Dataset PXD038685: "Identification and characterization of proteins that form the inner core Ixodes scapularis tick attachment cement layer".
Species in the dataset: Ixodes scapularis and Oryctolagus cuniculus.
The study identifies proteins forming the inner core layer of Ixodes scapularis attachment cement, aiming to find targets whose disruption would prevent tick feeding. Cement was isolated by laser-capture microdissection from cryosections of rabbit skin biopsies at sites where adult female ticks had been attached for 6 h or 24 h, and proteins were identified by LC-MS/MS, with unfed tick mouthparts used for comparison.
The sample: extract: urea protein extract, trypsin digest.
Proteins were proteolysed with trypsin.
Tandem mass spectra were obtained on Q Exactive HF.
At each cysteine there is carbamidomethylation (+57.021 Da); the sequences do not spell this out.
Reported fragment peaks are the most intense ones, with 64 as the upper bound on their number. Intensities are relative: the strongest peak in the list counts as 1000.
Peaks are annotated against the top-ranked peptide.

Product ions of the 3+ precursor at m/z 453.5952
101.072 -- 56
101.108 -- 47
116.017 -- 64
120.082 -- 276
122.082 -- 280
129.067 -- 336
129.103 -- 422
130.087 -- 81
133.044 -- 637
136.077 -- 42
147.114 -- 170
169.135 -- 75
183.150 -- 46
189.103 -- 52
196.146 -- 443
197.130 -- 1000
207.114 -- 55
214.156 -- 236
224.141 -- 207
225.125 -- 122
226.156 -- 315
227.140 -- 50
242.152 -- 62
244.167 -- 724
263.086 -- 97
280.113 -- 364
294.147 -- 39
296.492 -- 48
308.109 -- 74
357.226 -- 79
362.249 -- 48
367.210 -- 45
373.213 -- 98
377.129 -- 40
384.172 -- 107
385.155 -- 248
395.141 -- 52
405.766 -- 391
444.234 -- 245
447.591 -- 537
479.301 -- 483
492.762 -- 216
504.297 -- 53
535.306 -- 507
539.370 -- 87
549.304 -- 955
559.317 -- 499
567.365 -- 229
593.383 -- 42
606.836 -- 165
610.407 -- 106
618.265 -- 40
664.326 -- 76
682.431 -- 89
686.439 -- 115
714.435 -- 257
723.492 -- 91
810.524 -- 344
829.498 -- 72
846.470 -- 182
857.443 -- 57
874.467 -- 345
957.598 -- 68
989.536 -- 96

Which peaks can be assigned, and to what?
y1 +K (147.11) | y2 +P (244.17) | y5 +RPL (610.41) | y6 +I (723.49) | y6(2+) (362.25) | y7 +S (810.52) | y7(2+) (405.77) | y8 +F (957.60) | y8(2+) (479.30) | y9(2+) +C (559.32) | y9(3+) (373.21) | b2 +QI (242.15) | b10(2+) (606.84) | y1-H2O (129.10) | y1-NH3 (130.09) | y2-H2O (226.16) | y2-NH3 (227.14) | y5-NH3 (593.38) | b2-H2O (224.14) | b2-NH3 (225.13) | b3-H2O (384.17) | b3-NH3 (385.16) | b7-H2O(2+) (444.23) | b8-H2O(2+) (492.76) | b9-H2O(2+) (549.30) | a1 (101.07) | a2 (214.16) | prec-H2O(3+) (447.59) | internal-CF-CO (280.11) | internal-CF (308.11) | internal-SIR (357.23) | internal-CFS-H2O (377.13) | internal-CFS (395.14) | internal-FSIR (504.30) | imm K (101.11) | imm F (120.08) | imm C(cam) (133.04)

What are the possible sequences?
- QICFSIRPLPK	99%